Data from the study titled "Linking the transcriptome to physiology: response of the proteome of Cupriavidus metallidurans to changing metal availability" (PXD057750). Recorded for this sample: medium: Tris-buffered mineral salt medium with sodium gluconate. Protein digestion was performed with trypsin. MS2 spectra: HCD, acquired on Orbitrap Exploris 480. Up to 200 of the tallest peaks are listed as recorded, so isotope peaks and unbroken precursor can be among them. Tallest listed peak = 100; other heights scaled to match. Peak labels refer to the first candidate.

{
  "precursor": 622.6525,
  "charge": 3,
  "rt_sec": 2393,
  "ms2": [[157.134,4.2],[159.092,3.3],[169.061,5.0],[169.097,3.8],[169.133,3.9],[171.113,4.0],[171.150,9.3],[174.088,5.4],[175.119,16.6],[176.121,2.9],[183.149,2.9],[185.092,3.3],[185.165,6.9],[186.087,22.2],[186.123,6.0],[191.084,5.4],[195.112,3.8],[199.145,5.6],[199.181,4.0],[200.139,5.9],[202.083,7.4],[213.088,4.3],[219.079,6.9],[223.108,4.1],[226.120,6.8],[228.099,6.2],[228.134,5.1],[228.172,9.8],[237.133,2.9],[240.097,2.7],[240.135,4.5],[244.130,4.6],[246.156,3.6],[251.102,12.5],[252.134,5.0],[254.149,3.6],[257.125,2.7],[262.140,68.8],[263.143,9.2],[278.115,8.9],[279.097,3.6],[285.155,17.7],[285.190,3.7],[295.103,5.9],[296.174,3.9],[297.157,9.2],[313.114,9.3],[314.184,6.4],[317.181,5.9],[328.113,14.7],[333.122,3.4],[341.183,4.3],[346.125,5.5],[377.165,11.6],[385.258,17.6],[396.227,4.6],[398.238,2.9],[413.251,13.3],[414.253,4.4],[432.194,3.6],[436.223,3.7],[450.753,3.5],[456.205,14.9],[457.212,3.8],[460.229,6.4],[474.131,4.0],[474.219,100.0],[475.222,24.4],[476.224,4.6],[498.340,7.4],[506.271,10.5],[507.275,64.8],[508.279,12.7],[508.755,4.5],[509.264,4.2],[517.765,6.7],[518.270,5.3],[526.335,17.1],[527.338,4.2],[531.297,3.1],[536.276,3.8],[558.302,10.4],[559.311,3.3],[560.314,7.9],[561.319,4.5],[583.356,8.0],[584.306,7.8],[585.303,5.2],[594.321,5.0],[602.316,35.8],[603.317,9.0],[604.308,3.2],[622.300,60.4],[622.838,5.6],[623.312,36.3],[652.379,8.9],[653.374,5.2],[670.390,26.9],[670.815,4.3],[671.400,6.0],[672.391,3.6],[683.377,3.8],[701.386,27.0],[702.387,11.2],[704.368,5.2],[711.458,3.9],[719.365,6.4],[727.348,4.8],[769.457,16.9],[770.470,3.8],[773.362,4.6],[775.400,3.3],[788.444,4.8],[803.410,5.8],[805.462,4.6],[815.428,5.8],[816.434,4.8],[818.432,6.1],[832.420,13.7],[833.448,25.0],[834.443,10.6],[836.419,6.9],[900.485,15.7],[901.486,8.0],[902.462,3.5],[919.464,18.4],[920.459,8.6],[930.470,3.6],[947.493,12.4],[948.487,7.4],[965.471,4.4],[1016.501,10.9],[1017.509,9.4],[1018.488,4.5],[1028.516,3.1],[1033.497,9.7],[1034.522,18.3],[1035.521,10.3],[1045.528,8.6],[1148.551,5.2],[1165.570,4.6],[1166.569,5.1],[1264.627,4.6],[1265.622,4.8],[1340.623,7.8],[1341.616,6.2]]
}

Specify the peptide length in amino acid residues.
17 amino acid residues.

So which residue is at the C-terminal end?
K = lysine.

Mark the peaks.
y2 (262.140) | y3 (377.165) | y4 (474.219) | y5 (602.316) | y6 (701.386) | y7 (832.420) | y8 (919.464) | y8^2+ (460.229) | y9 (1033.497) | y12 (1340.623) | y12^2+ (670.815) | y13^2+ (727.348) | b2 (186.123) | b3 (314.184) | b4 (413.251) | b5 (526.335) | b6 (583.356) | b7 (670.390) | b8 (833.448) | b9 (947.493) | b10 (1034.522) | b10^2+ (517.765) | b11 (1165.570) | b12 (1264.627) | y2-H2O (244.130) | y4-H2O (456.205) | y5-H2O (584.306) | y6-H2O (683.377) | b2-NH3 (169.097) | b3-H2O (296.174) | b3-NH3 (297.157) | b4-NH3 (396.227) | b7-H2O (652.379) | b7-NH3 (653.374) | b8-H2O (815.428) | b9-NH3 (930.470) | b10-H2O (1016.501) | b10-H2O^2+ (508.755) | b11-NH3 (1148.551) | a4 (385.258) | a5 (498.340) | int. IG (171.113) | int. NS-CO (174.088) | int. PD-CO (185.092) | int. GQ (186.087) | int. SM-CO (191.084) | int. QV-CO (200.139) | int. NS (202.083) | int. PD (213.088) | int. SM (219.079) | int. SY-CO (223.108) | int. QV (228.134) | int. VK (228.172) | int. SY (251.102) | int. YN (278.115) | int. GQV (285.155) | int. PDD (328.113) | int. NSM (333.122) | int. KPD (341.183) | int. GQVI (398.238) | int. NSMV (432.194) | y2 iso1 (263.143) | b4 iso1 (414.253) | y4-H2O iso1 (457.212) | y4 iso1 (475.222) | y4 iso2 (476.224) | b10^2+ iso1 (518.270) | b5 iso1 (527.338) | y5 iso1 (603.317) | b7 iso1 (671.400) | y6 iso1 (702.387) | b8-H2O iso1 (816.434) | b10-H2O iso1 (1017.509) | b10 iso1 (1035.521) | b11 iso1 (1166.569) | b12 iso1 (1265.622) | y12 iso1 (1341.616)

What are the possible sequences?
KGQVIGSYNSMVKPDDK [very high]

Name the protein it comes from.
Glutathione peroxidase (Rmet_0018, Q1LSH2), residues 179 to 195.

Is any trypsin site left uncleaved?
Missed cleavages: 1; C-terminal to K1.

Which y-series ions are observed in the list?
y2, y3, y4, y5, y6, y7, y8, y9, y12 and y13.